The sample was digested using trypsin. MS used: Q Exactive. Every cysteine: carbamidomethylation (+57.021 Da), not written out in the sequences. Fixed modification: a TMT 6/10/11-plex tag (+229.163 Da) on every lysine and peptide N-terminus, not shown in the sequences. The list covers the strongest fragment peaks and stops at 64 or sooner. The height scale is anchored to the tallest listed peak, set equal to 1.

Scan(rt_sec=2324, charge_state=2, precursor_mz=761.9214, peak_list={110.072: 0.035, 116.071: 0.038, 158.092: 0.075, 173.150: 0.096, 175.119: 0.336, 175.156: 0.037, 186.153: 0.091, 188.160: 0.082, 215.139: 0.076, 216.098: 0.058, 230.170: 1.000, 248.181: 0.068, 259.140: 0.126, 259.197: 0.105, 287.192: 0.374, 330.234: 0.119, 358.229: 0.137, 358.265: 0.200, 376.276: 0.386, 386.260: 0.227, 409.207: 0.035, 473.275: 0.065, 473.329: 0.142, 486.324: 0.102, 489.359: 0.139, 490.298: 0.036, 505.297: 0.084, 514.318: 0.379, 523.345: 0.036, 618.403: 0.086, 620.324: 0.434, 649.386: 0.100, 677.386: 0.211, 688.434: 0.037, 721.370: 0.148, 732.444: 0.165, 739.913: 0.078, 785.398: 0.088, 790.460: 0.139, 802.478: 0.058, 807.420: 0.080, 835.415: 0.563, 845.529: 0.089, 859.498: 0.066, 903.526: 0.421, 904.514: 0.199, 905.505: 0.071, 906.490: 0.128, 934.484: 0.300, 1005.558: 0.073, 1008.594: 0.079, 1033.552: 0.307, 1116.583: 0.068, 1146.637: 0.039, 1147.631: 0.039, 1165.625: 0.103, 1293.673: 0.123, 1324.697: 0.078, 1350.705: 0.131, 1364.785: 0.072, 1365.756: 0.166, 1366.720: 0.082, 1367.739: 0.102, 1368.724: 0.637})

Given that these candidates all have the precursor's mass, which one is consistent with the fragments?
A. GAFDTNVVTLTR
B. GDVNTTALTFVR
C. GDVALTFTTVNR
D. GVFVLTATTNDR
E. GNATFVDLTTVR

A, sequence GAFDTNVVTLTR. Count of matched b and y ions: 14 for A, 2 for B, 2 for C, 3 for D and 3 for E.

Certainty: 0.99
Peak assignments: {"230.170": "cleaved tag", "835.415": "b6", "620.324": "b4", "903.526": "y8", "287.192": "b1", "175.119": "y1", "1033.552": "b8", "934.484": "b7", "721.370": "b5", "358.229": "b2", "906.490": "a7", "259.140": "y2-NH3", "330.234": "a2", "259.197": "a1", "1165.625": "y10", "505.297": "b3", "807.420": "a6", "158.092": "y1-NH3", "1005.558": "a8", "1116.583": "b9-H2O", "473.275": "y4-NH3", "802.478": "y7", "688.434": "y6", "490.298": "y4"}
Further peaks fit a co-eluting peptide: GVQYLNEIK, charge 2, m/z 761.45; its peaks: y1 376.276, b2 386.260, y2 489.359, b3 514.318, y3 618.403, b4 677.386, y4 732.444, y5 845.529, b6 904.514, y6 1008.594, b8 1146.637